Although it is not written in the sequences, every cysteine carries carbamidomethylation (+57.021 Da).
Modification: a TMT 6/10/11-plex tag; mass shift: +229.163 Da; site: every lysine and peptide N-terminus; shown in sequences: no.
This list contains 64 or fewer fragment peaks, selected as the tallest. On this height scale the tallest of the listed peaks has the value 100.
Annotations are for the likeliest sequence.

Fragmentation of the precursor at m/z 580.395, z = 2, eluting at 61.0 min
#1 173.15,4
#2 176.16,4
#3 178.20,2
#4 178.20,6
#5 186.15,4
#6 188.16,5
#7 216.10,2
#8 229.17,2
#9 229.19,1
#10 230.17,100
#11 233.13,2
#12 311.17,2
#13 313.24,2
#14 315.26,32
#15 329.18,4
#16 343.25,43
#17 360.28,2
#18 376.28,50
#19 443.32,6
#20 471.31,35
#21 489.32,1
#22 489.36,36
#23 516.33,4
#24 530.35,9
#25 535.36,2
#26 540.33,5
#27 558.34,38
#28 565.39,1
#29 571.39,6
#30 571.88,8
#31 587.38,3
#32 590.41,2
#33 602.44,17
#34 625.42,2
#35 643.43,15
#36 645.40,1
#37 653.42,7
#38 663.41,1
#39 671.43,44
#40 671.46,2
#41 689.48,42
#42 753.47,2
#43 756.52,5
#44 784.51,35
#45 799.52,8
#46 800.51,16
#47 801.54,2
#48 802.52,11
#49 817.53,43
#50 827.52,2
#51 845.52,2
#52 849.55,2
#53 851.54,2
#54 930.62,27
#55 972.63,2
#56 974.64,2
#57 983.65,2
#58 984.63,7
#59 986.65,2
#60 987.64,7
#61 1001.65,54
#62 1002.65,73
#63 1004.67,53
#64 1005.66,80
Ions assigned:
216.10: internal-AGS
230.17: intact tag
315.26: a1
329.18: internal-AGSI
343.25: b1
376.28: y1
443.32: a3
471.31: b3
489.36: y2
530.35: a4
540.33: b4-H2O
558.34: b4
571.39: prec-H2O++
571.88: prec-NH3++
602.44: y3
643.43: a5
653.42: b5-H2O
671.43: b5
671.46: y4-H2O
689.48: y4
756.52: a6
784.51: b6
799.52: y6-H2O
800.51: y6-NH3
817.53: y6
Assignment: IAGSIIK
Chance of being right: 0.98
PTMs: only the fixed ones
Formula: C48[13C]8H100N10[15N]2O13
Explained intensity: 61%
Backbone bonds with an ion: 5 of 6
Source protein: Fibrous sheath-interacting protein 2 (Fsip2, A2ARZ3)
Location: 5238-5244
Taxon: Mus musculus
Measured neutral mass: 1158.775 Da
Residues the ladder does not order: A2-G3

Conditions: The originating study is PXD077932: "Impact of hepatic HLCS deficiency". The material is from Mus musculus. Conditions of this sample: run type: fraction series; material: liver; genotype: Hlcs floxed; time: 24 h fasted; tmt mix: eGFP-injected control and iCre-injected Hlcs liver knockout; fraction: 24. Proteins were digested with trypsin. Acquired on Orbitrap Fusion Lumos with HCD.